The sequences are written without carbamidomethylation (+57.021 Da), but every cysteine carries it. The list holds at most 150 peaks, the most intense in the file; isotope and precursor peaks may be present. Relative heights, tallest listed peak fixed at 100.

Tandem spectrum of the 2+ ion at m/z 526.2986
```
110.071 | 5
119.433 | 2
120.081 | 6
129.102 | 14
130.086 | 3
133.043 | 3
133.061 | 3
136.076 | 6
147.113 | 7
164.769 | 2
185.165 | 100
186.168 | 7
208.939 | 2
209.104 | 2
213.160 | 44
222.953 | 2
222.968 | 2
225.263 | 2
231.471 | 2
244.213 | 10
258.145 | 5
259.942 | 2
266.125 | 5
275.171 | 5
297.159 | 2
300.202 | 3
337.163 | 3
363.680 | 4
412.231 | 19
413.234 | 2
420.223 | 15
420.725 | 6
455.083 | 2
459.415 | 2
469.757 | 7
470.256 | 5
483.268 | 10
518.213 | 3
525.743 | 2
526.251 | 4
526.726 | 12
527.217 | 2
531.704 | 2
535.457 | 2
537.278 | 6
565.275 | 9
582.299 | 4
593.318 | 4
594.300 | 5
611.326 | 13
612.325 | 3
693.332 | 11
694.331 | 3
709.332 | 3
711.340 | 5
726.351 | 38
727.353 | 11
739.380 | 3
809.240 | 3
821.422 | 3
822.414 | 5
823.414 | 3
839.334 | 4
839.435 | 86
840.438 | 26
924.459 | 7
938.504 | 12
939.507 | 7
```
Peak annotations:
* 147.113 = y1
* 275.171 = y2
* 412.231 = y3
* 483.268 = y4
* 611.326 = y5
* 726.351 = y6
* 363.680 = y6++
* 839.435 = y7
* 420.223 = y7++
* 938.504 = y8
* 469.757 = y8++
* 213.160 = b2
* 129.102 = y1-H2O
* 130.086 = y1-NH3
* 258.145 = y2-NH3
* 594.300 = y5-NH3
* 709.332 = y6-NH3
* 821.422 = y7-H2O
* 822.414 = y7-NH3
* 185.165 = a2
* 209.104 = internal AH
* 266.125 = internal HQ
* 337.163 = internal QAH
* 110.071 = immonium H
* 186.168 = a2 isotope
* 413.234 = y3 isotope
* 420.725 = y7++ isotope
* 470.256 = y8++ isotope
* 612.325 = y5 isotope
* 727.353 = y6 isotope
* 823.414 = y7-NH3 isotope
* 840.438 = y7 isotope
* 939.507 = y8 isotope
Peptide: IVLDQAHQK
Assignment confidence: near certain
Modifications: none | Elemental formula: C46H78N14O14 | Intensity explained: 77% | Cleavages seen: 8 of 8 | Species: Entamoeba histolytica | Stretches of unproven order: none

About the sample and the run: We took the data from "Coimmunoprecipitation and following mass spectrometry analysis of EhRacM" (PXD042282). Organism of origin: Entamoeba histolytica HM-1:IMSS. Conditions of this sample: strain: HM-1:IMSS; material: trophozoites; genotype: HA-EhRacM overexpression; treatment: DSP crosslinking; medium: BIS medium; extract: anti-HA co-immunoprecipitation eluate. The peptides come from proteins digested with trypsin. The instrument was Orbitrap Fusion Lumos.